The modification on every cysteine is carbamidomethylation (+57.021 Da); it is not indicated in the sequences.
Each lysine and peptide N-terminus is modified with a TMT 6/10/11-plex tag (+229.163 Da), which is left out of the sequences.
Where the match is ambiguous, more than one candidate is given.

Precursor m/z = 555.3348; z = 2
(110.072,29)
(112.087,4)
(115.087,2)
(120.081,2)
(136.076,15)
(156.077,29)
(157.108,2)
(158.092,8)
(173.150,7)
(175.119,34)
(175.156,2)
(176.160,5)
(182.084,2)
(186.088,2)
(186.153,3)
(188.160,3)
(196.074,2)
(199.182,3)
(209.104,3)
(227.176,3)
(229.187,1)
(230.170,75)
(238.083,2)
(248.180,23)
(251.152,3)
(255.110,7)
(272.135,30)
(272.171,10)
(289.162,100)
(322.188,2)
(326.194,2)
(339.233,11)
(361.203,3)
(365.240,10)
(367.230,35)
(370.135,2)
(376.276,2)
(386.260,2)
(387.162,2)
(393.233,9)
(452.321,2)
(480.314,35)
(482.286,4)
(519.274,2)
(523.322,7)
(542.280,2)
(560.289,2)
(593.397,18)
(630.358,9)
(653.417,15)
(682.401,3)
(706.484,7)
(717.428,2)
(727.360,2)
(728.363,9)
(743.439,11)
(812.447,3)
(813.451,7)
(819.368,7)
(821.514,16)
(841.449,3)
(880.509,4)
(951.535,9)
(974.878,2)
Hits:
1. HLIIDNR (98%)
Mods: only the fixed ones
Molecular formula: C46[13C]4H85N14[15N]O13
Monoisotopic mass: 1108.6556 Da
Explained intensity: 65%
Backbone bonds with an ion: 6 of 6
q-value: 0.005
Measured neutral mass: 1108.655 Da
Termini: one end was not made by the enzyme
Stretches of unproven order: none
Peak labels:
mz,ion
110.072,imm(H)
112.087,imm(R-NH3)
157.108,y1-H2O
158.092,y1-NH3
175.119,y1
199.182,int(LI-CO)
227.176,int(LI)
230.170,cleaved tag
272.135,y2-NH3
289.162,y2
339.233,a1
367.230,b1
387.162,y3-NH3
452.321,a2
480.314,b2
593.397,b3
630.358,y5
706.484,b4
743.439,y6
821.514,b5

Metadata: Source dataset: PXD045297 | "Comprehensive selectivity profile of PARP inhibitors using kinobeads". Taxon: Homo sapiens. Sample details: material: lysate mix of HEK293, K-562, HepG2 cells and placenta; method: kinobeads pull-down, TMT labelled. Digestion was done with trypsin.